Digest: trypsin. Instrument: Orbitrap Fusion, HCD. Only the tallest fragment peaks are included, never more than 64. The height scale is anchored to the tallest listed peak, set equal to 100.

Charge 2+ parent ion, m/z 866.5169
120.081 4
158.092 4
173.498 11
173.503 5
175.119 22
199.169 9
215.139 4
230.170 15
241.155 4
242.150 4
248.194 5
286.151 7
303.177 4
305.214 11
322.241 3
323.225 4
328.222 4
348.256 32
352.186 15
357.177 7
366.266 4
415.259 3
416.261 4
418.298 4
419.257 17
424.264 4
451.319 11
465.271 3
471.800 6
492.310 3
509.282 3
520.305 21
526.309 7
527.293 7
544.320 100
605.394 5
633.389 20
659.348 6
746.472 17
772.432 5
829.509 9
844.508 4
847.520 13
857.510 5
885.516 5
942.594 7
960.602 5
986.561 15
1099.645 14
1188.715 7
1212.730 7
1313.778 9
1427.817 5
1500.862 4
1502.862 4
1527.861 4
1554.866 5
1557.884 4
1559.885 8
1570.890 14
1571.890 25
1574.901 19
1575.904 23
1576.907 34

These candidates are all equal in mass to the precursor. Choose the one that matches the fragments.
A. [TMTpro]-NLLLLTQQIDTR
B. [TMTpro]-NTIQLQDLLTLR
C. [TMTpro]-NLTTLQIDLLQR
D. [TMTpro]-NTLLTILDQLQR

D, that is, [TMTpro]-NTLLTILDQLQR.

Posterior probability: 99%
Peak identities:
| m/z | ion |
|---|---|
| 158.092 | y1-NH3 |
| 175.119 | y1 |
| 215.139 | internal TL |
| 242.150 | internal QL |
| 286.151 | y2-NH3 |
| 303.177 | y2 |
| 305.214 | tag ion |
| 328.222 | internal TLL |
| 357.177 | internal LDQ |
| 416.261 | y3 |
| 419.257 | b1 |
| 492.310 | a2 |
| 520.305 | b2 |
| 526.309 | y4-H2O |
| 527.293 | y4-NH3 |
| 544.320 | y4 |
| 605.394 | a3 |
| 633.389 | b3 |
| 659.348 | y5 |
| 746.472 | b4 |
| 772.432 | y6 |
| 829.509 | b5-H2O |
| 847.520 | b5 |
| 857.510 | p-H2O++ |
| 885.516 | y7 |
| 942.594 | b6-H2O |
| 960.602 | b6 |
| 986.561 | y8 |
| 1099.645 | y9 |
| 1188.715 | b8 |
| 1212.730 | y10 |
| 1313.778 | y11 |